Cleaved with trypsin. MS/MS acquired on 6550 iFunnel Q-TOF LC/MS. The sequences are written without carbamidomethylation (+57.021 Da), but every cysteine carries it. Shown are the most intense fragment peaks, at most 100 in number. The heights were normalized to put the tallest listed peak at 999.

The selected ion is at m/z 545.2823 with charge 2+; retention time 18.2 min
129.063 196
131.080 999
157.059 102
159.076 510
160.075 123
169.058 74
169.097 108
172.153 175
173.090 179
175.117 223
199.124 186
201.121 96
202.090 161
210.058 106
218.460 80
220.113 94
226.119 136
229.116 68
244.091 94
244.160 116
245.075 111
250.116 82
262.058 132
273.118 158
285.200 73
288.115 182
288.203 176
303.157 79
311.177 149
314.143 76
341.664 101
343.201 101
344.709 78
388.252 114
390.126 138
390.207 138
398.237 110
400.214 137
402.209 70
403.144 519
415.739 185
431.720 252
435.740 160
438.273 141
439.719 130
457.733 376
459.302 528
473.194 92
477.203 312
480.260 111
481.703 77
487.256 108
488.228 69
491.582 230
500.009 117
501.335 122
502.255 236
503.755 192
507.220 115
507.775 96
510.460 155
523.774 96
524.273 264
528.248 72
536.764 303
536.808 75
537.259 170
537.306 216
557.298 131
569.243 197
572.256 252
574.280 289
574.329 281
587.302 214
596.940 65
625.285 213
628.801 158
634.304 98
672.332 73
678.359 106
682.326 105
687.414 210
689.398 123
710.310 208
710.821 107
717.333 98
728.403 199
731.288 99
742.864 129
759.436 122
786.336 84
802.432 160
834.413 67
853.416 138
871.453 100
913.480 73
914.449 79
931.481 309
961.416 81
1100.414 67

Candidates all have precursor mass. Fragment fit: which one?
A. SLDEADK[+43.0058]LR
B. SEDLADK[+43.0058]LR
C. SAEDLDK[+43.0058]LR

C; SAEDLDK[+43.0058]LR. Matched b and y ions stand at 5 for A, 4 for B and 10 for C.

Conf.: very likely, 90%
Peaks accounted for: a2 (131.08) | y3 (459.30) | b4 (403.14) | b2 (159.08) | y7-NH3(2+) (457.73) | y7 (931.48) | precursor-NH3(2+) (536.76) | y4 (574.33) | y1 (175.12) | y5 (687.41) | b3 (288.12) | y2 (288.20) | y6 (802.43) | y4-NH3 (557.30) | y7-NH3 (914.45) | y7-H2O (913.48)